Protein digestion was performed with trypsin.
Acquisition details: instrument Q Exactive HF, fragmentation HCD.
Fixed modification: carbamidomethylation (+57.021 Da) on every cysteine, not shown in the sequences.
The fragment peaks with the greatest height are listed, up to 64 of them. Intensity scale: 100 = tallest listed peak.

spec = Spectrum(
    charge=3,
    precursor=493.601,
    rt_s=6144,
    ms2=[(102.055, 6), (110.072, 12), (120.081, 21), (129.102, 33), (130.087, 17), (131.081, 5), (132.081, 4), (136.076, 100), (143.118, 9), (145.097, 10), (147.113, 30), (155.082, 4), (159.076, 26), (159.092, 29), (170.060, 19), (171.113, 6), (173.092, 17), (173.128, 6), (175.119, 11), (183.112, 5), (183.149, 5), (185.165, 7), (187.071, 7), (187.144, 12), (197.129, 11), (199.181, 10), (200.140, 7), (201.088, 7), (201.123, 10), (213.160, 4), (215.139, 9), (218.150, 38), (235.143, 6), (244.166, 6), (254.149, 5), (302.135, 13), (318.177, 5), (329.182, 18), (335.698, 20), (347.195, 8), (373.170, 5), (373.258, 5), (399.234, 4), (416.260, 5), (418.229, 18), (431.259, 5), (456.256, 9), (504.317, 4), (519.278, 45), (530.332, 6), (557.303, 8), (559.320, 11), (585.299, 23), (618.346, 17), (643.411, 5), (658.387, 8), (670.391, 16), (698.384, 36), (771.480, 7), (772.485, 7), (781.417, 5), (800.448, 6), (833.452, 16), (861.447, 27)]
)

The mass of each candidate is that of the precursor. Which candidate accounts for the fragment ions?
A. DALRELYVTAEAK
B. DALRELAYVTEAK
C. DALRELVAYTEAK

Option A.

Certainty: very high, 99%
Peak labels: {"147.113": "y1", "218.150": "y2", "347.195": "y3", "418.229": "y4", "519.278": "y5", "618.346": "y6", "781.417": "y7", "187.071": "b2", "456.256": "b4", "585.299": "b5", "698.384": "b6", "861.447": "b7", "129.102": "y1-H2O", "130.087": "y1-NH3", "200.140": "y2-H2O", "201.123": "y2-NH3", "329.182": "y3-H2O", "159.076": "a2", "557.303": "a5", "833.452": "a7", "145.097": "internal TA-CO", "155.082": "internal TA-H2O", "173.092": "internal TA", "201.088": "internal AE", "302.135": "internal TAE", "373.170": "internal TAEA", "399.234": "internal LRE", "102.055": "Imm-E", "136.076": "Imm-Y"}
Likely interfering peptide: SAWLVIGNK (2+), giving y3 318.177, y4 431.259, y5 530.332, y6 643.411, b6 670.391